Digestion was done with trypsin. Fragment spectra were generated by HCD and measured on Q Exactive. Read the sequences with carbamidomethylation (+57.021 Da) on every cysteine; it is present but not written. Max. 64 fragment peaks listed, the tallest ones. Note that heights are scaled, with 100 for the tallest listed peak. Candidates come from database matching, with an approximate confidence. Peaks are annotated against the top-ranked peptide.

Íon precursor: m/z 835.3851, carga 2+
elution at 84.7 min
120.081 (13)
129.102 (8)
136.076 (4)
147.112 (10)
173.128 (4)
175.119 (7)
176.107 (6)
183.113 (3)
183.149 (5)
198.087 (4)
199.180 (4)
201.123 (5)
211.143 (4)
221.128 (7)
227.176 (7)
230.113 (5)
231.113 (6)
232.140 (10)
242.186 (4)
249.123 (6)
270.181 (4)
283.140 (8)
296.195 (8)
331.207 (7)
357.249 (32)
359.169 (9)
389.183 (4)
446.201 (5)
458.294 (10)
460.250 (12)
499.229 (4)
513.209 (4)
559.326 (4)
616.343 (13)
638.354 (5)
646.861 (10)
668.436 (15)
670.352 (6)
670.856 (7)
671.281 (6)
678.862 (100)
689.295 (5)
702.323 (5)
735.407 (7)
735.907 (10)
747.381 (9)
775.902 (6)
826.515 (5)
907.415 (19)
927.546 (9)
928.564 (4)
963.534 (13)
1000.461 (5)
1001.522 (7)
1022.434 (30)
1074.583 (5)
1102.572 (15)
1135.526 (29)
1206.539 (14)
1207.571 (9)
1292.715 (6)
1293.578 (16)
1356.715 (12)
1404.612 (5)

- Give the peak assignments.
  y1 +R = 175.12 | y2 +G = 232.14 | y3 +V = 331.21 | y4 +E = 460.25 | y5 +V = 559.33 | y6 +G = 616.34 | y7 +M = 747.38 | y8 +C = 907.42 | y9 +D = 1022.43 | y10 +L = 1135.53 | y11 +A = 1206.54 | y12 +S = 1293.58 | b2 +FT = 249.12 | y13-NH3 = 1404.61 | y13-H2O^2 = 702.32 | b2-H2O = 231.11 | b3-H2O = 359.17 | b4-H2O = 446.20 | a2 = 221.13 | imm F = 120.08

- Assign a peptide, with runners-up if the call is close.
  * FTQSALDCMGVEVGR: 0.99
Probable co-eluting peptide: ISLPGQM[+15.9949]TGTPITPLK (2+), giving y1 = 147.11 | b2 = 201.12 | y3 = 357.25 | y4 = 458.29 | y6 = 668.44 | y9 = 927.55 | y10 = 1074.58 | y13 = 1356.72